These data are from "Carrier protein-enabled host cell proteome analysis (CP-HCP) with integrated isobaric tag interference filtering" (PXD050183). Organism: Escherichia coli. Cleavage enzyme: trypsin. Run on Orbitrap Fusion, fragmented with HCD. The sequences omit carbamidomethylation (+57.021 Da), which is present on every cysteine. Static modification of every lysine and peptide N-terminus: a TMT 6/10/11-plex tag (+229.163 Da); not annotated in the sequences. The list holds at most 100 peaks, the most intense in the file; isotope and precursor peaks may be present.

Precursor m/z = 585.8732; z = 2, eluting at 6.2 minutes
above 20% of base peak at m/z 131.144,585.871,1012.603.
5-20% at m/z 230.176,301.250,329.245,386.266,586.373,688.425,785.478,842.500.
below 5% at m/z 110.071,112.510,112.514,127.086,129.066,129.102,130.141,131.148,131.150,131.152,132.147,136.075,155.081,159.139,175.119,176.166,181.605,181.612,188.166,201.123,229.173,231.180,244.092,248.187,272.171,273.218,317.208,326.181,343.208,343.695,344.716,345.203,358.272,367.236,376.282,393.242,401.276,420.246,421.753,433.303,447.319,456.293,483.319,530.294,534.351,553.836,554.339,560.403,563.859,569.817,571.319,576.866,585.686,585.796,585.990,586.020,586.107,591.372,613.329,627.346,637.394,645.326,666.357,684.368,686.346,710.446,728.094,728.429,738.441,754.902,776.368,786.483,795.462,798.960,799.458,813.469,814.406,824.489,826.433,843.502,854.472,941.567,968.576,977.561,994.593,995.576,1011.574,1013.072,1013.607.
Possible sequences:
#1 VGPPGTGK (99%)
Elemental formula: C47[13C]8H93N11[15N]2O14
Calculated mass: 1169.7174 Da
Mass error: +12.3 ppm
Bonds covered: 7 of 7
From protein: ATP-dependent zinc metalloprotease FtsH (ftsH, Q8X9L0)
Taxon: Escherichia coli
Peptide ends: one end was not made by the enzyme
Explained peaks:
* 585.871 = parent²⁺
* 131.144 = reporter ion
* 842.500 = y7
* 329.245 = b1
* 785.478 = y6
* 386.266 = b2
* 301.250 = a1
* 688.425 = y5
* 376.282 = y1
* 393.242 = y6²⁺
* 433.303 = y2
* 130.141 = reporter ion
* 591.372 = y4
* 576.866 = parent-H2O²⁺
* 344.716 = y5²⁺
* 534.351 = y3
* 131.150 = reporter ion
* 155.081 = int(GP)
* 483.319 = b3
* 824.489 = y7-H2O
* 738.441 = b6
* 843.502 = y7 iso1
* 131.152 = reporter ion
* 127.086 = int(GP-CO)
* 131.148 = reporter ion
* 637.394 = b5
* 795.462 = b7
* 710.446 = a6
* 421.753 = y7²⁺
* 358.272 = a2
* 786.483 = y6 iso1